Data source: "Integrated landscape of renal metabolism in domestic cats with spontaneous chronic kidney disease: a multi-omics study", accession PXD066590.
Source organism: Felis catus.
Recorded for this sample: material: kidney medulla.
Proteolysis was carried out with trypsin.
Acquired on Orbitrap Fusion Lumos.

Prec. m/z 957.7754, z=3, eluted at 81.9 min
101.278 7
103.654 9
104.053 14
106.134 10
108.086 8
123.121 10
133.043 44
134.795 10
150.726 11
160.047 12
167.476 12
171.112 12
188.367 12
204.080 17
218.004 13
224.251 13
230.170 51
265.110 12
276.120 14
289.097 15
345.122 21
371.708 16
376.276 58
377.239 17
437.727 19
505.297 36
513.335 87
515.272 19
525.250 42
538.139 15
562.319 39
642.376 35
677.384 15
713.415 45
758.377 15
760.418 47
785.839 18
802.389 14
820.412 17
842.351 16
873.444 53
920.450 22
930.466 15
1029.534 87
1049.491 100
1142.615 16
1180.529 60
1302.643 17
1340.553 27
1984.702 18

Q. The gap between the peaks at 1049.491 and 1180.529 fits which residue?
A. Gap: 131.038 | Match: methionine (M) | Residue mass: 131.040

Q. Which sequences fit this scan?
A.
#1 [TMT6plex]-FQGPTC[Carbamidomethyl]EMC[Carbamidomethyl]QTC[Carbamidomethyl]LGVC[Carbamidomethyl]AEHK[TMT6plex] (high)

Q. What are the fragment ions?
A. imm. M = 104.053, imm. C(cam) = 133.043, internal-LG = 171.112, whole tag = 230.170, internal-C[Carbamidomethyl]Q = 289.097, y1+ = 376.276, b1+ = 377.239, b2+ = 505.297, y2+ = 513.335, y7++ = 515.272, b3+ = 562.319, y3+ = 642.376, y4+ = 713.415, b5+ = 760.418, y5+ = 873.444, b6+ = 920.450, y7+ = 1029.534, b7+ = 1049.491, y8+ = 1142.615, b8+ = 1180.529, y9+ = 1302.643, b9+ = 1340.553

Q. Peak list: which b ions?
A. b1, b2, b3, b5, b6, b7, b8 and b9.

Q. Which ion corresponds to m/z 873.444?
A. Identity of m/z 873.444: y5+ - the last 5 residues (CAEHK), charge 1+.